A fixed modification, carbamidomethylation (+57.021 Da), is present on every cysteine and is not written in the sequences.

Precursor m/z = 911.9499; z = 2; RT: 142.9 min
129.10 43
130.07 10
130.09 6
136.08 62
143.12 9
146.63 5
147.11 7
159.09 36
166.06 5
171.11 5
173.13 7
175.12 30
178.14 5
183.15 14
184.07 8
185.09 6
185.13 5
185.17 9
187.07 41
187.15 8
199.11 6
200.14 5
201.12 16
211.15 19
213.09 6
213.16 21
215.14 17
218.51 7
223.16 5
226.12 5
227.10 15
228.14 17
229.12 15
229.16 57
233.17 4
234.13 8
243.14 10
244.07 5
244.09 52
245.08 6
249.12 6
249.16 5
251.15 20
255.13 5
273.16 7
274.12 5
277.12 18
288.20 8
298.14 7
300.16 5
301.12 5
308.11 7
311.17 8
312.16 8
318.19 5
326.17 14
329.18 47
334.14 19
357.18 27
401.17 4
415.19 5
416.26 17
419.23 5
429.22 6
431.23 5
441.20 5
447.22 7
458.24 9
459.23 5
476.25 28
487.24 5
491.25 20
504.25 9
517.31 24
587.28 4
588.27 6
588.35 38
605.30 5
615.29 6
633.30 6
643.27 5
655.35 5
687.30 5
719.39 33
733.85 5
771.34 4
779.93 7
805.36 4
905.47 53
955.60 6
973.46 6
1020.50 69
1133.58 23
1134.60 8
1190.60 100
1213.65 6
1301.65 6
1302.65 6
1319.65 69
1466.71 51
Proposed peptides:
* GEGLFEGLDWMATQIR (firm)
Mods: none | Molecular formula: C81H123N21O25S | Monoisotopic mass: 1821.8720 Da | Error: +7.3 ppm | Matched intensity: 56% | Measured neutral mass: 1821.885 Da | Order not shown by the fragments: G1-E2
Identified fragments: 1190.60 = y10; 1020.50 = y8; 1319.65 = y11; 905.47 = y7; 244.09 = b3; 1466.71 = y12; 329.18 = a4; 187.07 = b2; 588.35 = y5; 159.09 = imm W; 719.39 = y6; 175.12 = y1; 476.25 = a5; 357.18 = b4; 517.31 = y4; 1133.58 = y9; 334.14 = internal-FEG; 277.12 = internal-FE; 416.26 = y3; 201.12 = internal-LD-CO; 229.12 = internal-LD; 143.12 = internal-GL-CO; 504.25 = b5; 288.20 = y2; 633.30 = b6; 249.12 = internal-FE-CO; 415.19 = internal-EGLD; 171.11 = internal-GL; 300.16 = internal-EGL; 733.85 = y12²⁺

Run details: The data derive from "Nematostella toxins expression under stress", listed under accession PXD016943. The biological source of the sample is Nematostella vectensis. Experimental condition: material: whole polyps (3 females pooled); strain: North Carolina population; treatment: control (20 °C, normal conditions). Enzymatic digestion was performed using trypsin. Mass spectrometer: Q Exactive. Fragmentation method: HCD.